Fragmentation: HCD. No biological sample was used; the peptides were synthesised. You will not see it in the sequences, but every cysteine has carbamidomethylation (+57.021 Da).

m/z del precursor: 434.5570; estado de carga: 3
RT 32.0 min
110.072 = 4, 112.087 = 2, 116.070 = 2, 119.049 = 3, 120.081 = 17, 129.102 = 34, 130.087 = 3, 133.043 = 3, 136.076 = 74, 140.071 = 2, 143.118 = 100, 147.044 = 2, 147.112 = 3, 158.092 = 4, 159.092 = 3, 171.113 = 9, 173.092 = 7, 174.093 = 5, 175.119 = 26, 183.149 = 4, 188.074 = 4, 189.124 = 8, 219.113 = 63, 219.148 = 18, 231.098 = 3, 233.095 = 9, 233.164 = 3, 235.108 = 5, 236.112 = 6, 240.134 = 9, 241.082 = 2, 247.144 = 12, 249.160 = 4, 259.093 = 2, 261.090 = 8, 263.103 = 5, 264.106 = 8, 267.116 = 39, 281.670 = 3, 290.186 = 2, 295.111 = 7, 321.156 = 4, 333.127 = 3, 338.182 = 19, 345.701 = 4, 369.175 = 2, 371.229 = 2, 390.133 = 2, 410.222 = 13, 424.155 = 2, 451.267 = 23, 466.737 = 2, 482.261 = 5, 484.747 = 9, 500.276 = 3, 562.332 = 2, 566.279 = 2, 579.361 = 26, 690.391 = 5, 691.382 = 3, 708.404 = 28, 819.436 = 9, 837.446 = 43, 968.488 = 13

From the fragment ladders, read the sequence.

The 3+ precursor ion, m/z 434.5570, has neutral mass 1300.649 Da.

y series, C-terminal end first, starting from the mass of water plus a proton (19.018):
y1 175.119: +156.101 = R
y2 338.182: +163.063 = Y
y3 451.267: +113.085 = L/I
y4 579.361: +128.094 = K
y5 708.404: +129.043 = E
y6 837.446: +129.042 = E
y7 968.488: +131.042 = M
Between the last y ion and the whole peptide (MH+): 333.17 = an unassigned stretch

Reading, N- to C-terminus: [gap 333.17]MEEKLYR (unresolved stretches are given as masses). Leu and Ile weigh the same, so both are written L.

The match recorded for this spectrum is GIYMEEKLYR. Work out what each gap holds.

GIY weighs 333.169, for the gap of 333.17.
Calculated mass 1300.649 Da; observed 1300.649 Da.

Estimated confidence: 99%
Fragment matches:
143.118: a2
136.076: imm. Y
837.446: y6
267.116: int. YM-CO
708.404: y5
579.361: y4
175.119: y1
451.267: y3
338.182: y2
968.488: y7
410.222: y6-H2O²⁺
171.113: b2
233.095: int. ME-CO
819.436: y6-H2O
484.747: y7²⁺
261.090: int. ME
295.111: int. YM
690.391: y5-H2O
158.092: y1-NH3
321.156: y2-NH3
345.701: y5-H2O²⁺
691.382: y5-NH3
231.098: int. EE-CO
281.670: y4-NH3²⁺
390.133: int. MEE
566.279: y8²⁺
112.087: imm. R-NH3
241.082: int. EE-H2O
562.332: y4-NH3
290.186: y4²⁺
371.229: int. EKL
259.093: int. EE
424.155: int. YME